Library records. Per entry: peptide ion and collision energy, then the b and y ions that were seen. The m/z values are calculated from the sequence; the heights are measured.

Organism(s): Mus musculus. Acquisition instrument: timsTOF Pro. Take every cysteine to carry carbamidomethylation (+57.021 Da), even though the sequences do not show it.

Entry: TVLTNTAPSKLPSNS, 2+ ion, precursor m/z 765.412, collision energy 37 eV
404.1776	64	y(4)
415.2551	82	b(4)
517.2617	85	y(5)
529.2980	78	b(5)
630.3457	75	b(6)
701.3828	50	b(7)
829.4414	68	y(8)
900.4785	100	y(9)
1001.5262	61	y(10)

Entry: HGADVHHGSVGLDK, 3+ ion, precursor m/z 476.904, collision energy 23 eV
377.6726	100	b(7)^2
381.1517	68	b(4)
432.2453	60	y(4)
480.2201	65	b(5)
524.7803	8	y(10)^2
527.7443	18	b(11)^2
531.3137	53	y(5)
617.2791	65	b(6)
618.3457	44	y(6)
646.3231	58	y(13)^2
675.3672	17	y(7)
812.4261	42	y(8)

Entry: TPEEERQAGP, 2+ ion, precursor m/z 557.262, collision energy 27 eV
457.1929	41	b(4)
528.2889	26	y(5)
586.2355	20	b(5)
657.3315	76	y(6)
742.3366	52	b(6)
786.3741	95	y(7)
870.3952	33	b(7)
915.4166	100	y(8)
941.4323	63	b(8)
998.4537	54	b(9)
1012.4694	23	y(9)

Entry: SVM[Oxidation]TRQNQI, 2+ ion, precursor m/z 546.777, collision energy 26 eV
591.2919	100	b(5)
719.3505	58	b(6)
759.4108	63	y(6)
833.3934	27	b(7)
906.4462	81	y(7)
961.4520	61	b(8)

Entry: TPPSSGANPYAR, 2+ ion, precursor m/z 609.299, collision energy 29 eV
383.1925	87	b(4)
409.2194	100	y(3)
470.2245	28	b(5)
506.2722	84	y(4)
748.3737	29	y(7)
835.4057	92	y(8)
922.4377	31	y(9)
1019.4905	87	y(10)